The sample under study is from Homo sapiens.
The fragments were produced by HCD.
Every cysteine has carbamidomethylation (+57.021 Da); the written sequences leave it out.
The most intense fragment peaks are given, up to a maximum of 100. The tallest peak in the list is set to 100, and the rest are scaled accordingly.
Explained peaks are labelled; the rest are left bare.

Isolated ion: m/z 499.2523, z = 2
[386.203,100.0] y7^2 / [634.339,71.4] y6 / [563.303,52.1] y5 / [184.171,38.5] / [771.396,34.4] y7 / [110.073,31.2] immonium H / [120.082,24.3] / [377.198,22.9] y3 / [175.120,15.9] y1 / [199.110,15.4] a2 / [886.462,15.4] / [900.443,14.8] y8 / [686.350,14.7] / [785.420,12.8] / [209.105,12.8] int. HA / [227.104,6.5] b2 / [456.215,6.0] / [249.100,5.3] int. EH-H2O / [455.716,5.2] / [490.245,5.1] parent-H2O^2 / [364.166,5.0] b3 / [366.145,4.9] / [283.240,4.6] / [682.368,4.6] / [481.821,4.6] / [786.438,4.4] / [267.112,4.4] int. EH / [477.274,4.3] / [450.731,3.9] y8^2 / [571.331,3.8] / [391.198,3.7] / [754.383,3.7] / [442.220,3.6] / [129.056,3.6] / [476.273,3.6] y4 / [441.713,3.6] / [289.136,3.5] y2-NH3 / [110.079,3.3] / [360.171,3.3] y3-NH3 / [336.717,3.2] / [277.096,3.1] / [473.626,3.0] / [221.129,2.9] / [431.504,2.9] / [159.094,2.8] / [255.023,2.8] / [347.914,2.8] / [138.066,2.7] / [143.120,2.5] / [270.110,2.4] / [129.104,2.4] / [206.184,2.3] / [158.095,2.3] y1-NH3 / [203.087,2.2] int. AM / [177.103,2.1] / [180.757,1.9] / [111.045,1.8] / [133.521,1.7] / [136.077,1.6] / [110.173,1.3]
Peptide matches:
1. PEHASVAMR (high, 99%)
PTMs: none; Chemical formula: C41H68N14O13S; Calculated mass: 996.4811 Da; Bond coverage: 7 of 8; Protein: RNA-binding protein 3 (RBM3, P98179); Protein's organism: Homo sapiens; Measured neutral mass: 996.490 Da